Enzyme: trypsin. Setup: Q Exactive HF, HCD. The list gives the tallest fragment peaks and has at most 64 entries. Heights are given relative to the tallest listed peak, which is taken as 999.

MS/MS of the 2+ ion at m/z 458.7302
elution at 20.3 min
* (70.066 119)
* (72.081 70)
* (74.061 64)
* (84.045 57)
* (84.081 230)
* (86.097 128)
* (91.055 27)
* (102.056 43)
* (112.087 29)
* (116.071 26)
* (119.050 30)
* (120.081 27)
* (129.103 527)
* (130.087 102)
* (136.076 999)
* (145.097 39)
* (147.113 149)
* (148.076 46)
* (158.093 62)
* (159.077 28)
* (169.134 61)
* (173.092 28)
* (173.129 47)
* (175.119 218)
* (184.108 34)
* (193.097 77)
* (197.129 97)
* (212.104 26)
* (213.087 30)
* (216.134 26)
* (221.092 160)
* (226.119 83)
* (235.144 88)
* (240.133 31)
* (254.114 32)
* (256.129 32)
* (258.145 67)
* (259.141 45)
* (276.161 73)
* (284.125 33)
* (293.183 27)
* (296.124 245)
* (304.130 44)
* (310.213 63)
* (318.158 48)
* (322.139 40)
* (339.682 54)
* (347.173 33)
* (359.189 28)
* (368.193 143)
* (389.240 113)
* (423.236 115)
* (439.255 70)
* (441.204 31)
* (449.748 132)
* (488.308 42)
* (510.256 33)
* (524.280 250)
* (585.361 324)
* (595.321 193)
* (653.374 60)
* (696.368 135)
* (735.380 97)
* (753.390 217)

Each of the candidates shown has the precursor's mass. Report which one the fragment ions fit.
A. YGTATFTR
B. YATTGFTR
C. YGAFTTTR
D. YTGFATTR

Best fit: A

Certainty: 99%
Ion assignments:
136.076,immonium Y
524.280,y4
175.119,y1
753.390,y7
595.321,y5
221.092,b2
368.193,y7-H2O²⁺
696.368,y6
423.236,y3
735.380,y7-H2O
193.097,a2
74.061,immonium T
158.093,y1-NH3
339.682,y6-H2O²⁺
259.141,y2-NH3
304.130,b3-H2O
322.139,b3
145.097,int(TA-CO)
112.087,immonium R-NH3
159.077,int(GT)
173.092,int(TA)
120.081,immonium F